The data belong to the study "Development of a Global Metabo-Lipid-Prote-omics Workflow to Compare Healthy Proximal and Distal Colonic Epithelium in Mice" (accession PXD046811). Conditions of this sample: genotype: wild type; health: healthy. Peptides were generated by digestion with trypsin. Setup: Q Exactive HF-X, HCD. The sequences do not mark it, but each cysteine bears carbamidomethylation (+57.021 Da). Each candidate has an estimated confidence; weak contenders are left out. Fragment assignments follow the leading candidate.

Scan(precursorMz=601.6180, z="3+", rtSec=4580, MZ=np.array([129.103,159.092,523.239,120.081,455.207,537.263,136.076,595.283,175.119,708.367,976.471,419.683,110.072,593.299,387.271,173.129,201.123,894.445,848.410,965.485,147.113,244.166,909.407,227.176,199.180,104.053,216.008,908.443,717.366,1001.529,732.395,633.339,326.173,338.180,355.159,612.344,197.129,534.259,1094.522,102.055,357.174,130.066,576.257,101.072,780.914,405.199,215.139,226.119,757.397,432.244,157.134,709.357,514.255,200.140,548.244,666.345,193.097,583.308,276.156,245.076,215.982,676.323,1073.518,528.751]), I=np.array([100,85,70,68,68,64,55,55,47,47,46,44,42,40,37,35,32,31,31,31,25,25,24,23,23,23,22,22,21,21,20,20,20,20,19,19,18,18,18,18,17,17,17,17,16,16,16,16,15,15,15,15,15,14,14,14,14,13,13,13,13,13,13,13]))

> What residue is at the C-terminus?
Arginine (R).

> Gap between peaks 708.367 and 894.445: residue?
Taking the difference yields 186.078, in agreement with tryptophan (W), residue mass 186.079.

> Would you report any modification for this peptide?
Nope.

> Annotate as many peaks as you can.
- Imm-W, 159.092
- b4, 523.239
- b7 2+, 455.207
- Imm-Y, 136.076
- y4, 595.283
- y1, 175.119
- y5, 708.367
- b6 2+, 419.683
- Imm-H, 110.072
- y6, 894.445
- y7, 965.485
- b7, 909.407
- y2, 338.180
- b5 2+, 355.159
- internal-LQEY, 534.259
- y8, 1094.522
- Imm-E, 102.055
- Imm-Q, 101.072
- b8 2+, 548.244

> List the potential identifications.
NRDHWEAWLQEYR, probability 99%

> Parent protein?
Protein adenylyltransferase SelO, mitochondrial (Selenoo, Q9DBC0), residues 552 to 564.

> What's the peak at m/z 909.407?
The signal at m/z 909.407 is annotated b7: the first 7 residues (NRDHWEA), charge 1+.

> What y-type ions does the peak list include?
y1, y2, y4, y5, y6, y7 and y8.